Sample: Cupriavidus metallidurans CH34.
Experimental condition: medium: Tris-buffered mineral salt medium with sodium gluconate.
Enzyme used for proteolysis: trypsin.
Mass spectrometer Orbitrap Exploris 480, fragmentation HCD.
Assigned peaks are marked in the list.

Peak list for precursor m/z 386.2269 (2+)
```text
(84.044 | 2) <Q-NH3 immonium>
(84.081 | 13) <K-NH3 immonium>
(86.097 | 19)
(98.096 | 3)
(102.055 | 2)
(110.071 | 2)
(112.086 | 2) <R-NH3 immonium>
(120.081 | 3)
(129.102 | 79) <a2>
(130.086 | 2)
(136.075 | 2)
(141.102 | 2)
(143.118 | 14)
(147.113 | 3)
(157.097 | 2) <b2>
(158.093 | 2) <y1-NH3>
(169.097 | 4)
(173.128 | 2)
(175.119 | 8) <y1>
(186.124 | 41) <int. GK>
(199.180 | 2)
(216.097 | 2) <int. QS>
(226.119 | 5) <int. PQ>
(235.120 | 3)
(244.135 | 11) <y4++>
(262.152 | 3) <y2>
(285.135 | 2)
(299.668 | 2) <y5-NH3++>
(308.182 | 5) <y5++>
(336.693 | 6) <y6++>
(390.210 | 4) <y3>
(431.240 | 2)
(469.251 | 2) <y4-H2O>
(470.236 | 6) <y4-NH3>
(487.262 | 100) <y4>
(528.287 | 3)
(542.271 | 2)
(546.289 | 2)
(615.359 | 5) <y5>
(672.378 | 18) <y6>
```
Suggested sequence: VGKPQSR
Estimated confidence: 99%
Also possible: none
Modified residues: none | Chemical formula: C32H58N12O10 | Calculated mass: 770.4399 Da | Precursor mass error: -0.8 ppm | Share of listed intensity explained: 81% | Bond coverage: 6 of 6 | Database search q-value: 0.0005 | Protein: Glutamate and aspartate transporter subunit periplasmic-binding component of ABC superfamily (gltI, Q1LRE1) | Position in protein: 222-228 | Protein's organism: Cupriavidus metallidurans | Cleavage: one end was not made by the enzyme